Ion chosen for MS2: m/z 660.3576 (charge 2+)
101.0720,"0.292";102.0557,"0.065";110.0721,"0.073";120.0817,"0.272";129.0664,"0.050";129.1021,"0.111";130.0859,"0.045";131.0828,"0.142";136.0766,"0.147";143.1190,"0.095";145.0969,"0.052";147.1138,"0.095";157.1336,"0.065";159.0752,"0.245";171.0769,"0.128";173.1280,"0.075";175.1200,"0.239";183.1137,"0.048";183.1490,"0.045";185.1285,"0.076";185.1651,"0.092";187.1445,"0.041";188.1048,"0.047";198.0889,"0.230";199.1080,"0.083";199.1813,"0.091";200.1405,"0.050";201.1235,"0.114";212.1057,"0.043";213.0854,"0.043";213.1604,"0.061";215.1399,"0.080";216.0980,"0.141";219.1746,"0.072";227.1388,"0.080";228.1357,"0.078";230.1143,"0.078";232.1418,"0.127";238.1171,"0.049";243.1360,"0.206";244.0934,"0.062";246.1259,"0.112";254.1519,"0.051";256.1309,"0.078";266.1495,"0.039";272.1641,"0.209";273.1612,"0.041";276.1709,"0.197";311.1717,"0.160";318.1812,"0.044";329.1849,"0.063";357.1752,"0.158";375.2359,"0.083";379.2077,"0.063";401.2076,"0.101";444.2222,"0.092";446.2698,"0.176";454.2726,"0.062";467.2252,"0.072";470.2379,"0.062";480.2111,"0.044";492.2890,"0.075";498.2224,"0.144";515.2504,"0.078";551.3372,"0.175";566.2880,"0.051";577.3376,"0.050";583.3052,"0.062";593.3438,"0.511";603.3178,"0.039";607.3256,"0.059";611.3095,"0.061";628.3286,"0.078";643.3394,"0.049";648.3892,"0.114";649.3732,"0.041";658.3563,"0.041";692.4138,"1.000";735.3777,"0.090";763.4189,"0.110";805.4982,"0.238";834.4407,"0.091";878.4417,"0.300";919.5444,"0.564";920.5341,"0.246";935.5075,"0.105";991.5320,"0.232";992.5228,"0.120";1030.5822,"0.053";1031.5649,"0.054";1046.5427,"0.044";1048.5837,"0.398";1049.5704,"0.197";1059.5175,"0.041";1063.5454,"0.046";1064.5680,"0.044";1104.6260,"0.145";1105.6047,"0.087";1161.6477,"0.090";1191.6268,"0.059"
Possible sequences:
1. (cam)-ASLIDDAFALAR [leaning, 75%]
Peak labels: 101.0720: a1, 120.0817: imm. F, 129.0664: b1, 175.1200: y1, 188.1048: a2, 198.0889: b2-H2O, 216.0980: b2, 311.1717: b3-H2O, 329.1849: b3, 577.3376: y5, 648.3892: y6, 763.4189: y7, 878.4417: y8, 991.5320: y9, 1104.6260: y10, 1191.6268: y11

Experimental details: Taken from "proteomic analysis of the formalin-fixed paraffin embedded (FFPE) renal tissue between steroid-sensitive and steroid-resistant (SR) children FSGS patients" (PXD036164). The sample was taken from Homo sapiens. Recorded for this sample: material: kidney biopsy, formalin-fixed paraffin-embedded; clinical group: focal segmental glomerulosclerosis (children). Digestion enzyme: trypsin. Setup: Q Exactive HF, HCD.